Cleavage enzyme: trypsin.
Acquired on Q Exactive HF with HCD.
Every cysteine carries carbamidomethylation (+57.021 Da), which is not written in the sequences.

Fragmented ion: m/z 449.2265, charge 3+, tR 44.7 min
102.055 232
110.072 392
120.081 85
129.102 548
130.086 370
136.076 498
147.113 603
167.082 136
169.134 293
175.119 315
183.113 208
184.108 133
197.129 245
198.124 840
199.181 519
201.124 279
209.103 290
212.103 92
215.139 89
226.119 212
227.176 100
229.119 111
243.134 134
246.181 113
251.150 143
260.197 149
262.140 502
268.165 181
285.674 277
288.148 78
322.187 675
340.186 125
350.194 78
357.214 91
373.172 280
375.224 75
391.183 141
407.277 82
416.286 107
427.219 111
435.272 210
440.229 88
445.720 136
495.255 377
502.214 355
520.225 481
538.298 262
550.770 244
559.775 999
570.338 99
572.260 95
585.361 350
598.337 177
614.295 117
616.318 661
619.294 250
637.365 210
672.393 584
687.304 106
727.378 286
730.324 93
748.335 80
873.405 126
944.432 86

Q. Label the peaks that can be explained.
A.
147.113 → y1
262.140 → y2
391.183 → y3
520.225 → y4
619.294 → y5
748.335 → y6
322.187 → b3
435.272 → b4
598.337 → b5
727.378 → b6
129.102 → y1-18
130.086 → y1-17
373.172 → y3-18
502.214 → y4-18
730.324 → y6-18
407.277 → a4
570.338 → a5
102.055 → Imm-E
110.072 → Imm-H
136.076 → Imm-Y

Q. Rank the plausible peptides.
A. LAHLYEVEEDK
P(correct): 0.99

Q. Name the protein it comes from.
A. Probable alpha-mannosidase At5g13980 (At5g13980, Q8LPJ3, Arabidopsis thaliana), residues 916 to 926 (shared; other genes: 2).

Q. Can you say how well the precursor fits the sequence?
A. Taking 449.2260 as the calculated m/z, the error equals +1.1 ppm.

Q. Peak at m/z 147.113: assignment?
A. m/z 147.113: y1, the last residue (K), charge 1+.

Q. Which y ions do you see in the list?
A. y1, y2, y3, y4, y5 and y6.